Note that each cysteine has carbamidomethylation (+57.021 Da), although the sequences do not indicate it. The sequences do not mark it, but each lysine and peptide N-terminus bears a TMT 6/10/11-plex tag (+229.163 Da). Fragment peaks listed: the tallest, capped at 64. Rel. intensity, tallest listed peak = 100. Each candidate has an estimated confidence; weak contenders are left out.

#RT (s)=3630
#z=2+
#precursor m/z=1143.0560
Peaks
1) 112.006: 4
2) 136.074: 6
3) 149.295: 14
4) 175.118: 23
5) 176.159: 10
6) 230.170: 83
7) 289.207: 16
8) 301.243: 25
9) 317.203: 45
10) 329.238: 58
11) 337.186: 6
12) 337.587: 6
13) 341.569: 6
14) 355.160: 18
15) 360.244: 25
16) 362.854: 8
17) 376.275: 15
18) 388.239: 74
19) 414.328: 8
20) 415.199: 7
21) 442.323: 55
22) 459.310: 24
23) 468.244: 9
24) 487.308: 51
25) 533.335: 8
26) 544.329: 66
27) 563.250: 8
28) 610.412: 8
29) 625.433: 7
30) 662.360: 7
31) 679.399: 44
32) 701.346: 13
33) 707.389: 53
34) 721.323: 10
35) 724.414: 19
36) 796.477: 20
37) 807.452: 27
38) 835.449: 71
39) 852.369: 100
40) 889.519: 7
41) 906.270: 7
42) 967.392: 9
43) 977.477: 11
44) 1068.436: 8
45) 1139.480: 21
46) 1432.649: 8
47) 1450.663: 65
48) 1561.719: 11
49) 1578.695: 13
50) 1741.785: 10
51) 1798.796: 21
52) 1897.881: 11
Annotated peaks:
175.118,y1
563.250,y4
721.323,y6
852.369,y7
967.392,y8
1068.436,y9
1139.480,y10
1450.663,y13
1741.785,y15
1798.796,y16
1897.881,y17
317.203,b1
388.239,b2
487.308,b3
544.329,b4
707.389,b5
835.449,b6
415.199,y3-NH3
1432.649,y13-H2O
1561.719,y14-NH3
289.207,a1
360.244,a2
459.310,a3
679.399,a5
807.452,a6
136.074,imm. Y
230.170,cleaved tag
Top hit: SAVGYQPTLATDMGTMQER (confident)
PTMs: only the fixed ones; Chemical formula: C93[13C]4H158N25[15N]O33S2; Calculated monoisotopic mass: 2284.1031 Da; Share of listed intensity explained: 71%; Cleavage: one end was not made by the enzyme; Residues whose order the peaks leave open: P7-L9, G14-T15, M16-E18

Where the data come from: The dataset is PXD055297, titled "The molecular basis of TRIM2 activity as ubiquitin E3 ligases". Species in the dataset: Homo sapiens and Mus musculus. Digestion: trypsin. Fragmentation by HCD.